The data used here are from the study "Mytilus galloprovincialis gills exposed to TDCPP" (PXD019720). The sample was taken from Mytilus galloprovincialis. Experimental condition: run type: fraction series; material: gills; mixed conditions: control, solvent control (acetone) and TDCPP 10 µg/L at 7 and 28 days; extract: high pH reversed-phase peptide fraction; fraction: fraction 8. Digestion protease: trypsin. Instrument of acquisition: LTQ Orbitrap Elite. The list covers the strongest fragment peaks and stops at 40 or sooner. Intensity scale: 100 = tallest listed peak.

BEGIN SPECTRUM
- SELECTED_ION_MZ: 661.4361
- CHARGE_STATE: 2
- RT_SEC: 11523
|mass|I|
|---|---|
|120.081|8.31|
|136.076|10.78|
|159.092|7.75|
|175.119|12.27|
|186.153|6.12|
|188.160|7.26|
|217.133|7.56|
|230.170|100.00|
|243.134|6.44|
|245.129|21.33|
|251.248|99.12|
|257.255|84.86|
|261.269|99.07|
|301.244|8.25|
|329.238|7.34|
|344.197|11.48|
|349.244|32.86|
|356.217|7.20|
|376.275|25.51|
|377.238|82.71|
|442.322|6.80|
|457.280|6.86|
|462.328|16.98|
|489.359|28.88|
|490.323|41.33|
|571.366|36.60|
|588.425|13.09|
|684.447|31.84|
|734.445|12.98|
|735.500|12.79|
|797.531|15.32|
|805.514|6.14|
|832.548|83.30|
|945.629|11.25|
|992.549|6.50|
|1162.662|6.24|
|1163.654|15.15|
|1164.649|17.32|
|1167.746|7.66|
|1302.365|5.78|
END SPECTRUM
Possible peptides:
#1 (tmt)-FLPFVLK(tmt) (confidence 0.99)
Precursor error: +0.1 ppm | Explained intensity: 47% | Bonds covered: 6 of 6 | Measured neutral mass: 1320.858 Da | Order taken from the database: none
Fragment matches: 120.081 Imm-F | 230.170 tag ion | 344.197 internal PFV | 349.244 a_1 | 376.275 y_1 | 377.238 b_1 | 457.280 internal LPFV | 462.328 a_2 | 489.359 y_2 | 490.323 b_2 | 588.425 y_3 | 734.445 b_4 | 735.500 y_4 | 832.548 y_5 | 945.629 y_6